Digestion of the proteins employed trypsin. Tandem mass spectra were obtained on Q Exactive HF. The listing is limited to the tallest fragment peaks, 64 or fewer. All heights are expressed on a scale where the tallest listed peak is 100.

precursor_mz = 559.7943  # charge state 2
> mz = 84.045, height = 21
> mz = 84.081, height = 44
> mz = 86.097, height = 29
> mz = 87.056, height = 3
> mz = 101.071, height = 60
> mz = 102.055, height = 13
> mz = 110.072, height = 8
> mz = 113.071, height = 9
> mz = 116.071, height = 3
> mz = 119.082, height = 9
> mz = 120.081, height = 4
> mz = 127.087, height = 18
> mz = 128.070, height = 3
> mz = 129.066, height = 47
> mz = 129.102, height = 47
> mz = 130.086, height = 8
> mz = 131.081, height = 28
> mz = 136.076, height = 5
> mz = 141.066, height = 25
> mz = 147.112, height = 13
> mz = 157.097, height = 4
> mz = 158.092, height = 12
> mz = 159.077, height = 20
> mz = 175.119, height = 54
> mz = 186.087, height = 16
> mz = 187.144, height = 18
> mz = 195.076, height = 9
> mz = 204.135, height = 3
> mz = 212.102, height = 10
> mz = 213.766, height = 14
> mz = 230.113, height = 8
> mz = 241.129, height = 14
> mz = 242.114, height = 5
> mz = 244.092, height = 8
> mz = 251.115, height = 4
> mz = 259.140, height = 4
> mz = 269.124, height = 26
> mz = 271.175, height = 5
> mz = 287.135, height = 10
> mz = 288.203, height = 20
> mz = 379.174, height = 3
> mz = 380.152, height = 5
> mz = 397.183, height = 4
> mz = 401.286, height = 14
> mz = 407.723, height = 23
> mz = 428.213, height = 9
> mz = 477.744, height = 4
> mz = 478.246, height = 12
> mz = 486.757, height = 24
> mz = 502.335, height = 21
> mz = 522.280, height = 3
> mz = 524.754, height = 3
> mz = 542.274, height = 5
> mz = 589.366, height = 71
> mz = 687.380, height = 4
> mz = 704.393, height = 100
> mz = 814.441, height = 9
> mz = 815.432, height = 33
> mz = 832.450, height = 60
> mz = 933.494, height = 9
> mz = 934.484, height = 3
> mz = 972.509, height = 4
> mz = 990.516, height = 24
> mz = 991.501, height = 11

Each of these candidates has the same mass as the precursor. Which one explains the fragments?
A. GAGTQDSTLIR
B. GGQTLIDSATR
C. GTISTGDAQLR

Candidate A.

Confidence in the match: 99%
Fragment matches:
704.39	y6
589.37	y5
101.07	a2
832.45	y7
175.12	y1
129.07	b2
815.43	y7-NH3
86.10	L/I immonium
131.08	int. GT-CO
269.12	b4-H2O
141.07	int. GT-H2O
990.52	y9
486.76	y9-H2O++
407.72	y7-H2O++
502.34	y4
84.05	Q-NH3 immonium
159.08	int. GT
288.20	y2
186.09	b3
401.29	y3
158.09	a3
212.10	int. TQ-H2O
287.14	b4
814.44	y7-H2O
933.49	y8
230.11	int. TQ
244.09	int. QD
271.18	y2-NH3
972.51	y9-H2O
397.18	b5-H2O
259.14	a4
522.28	y10-H2O++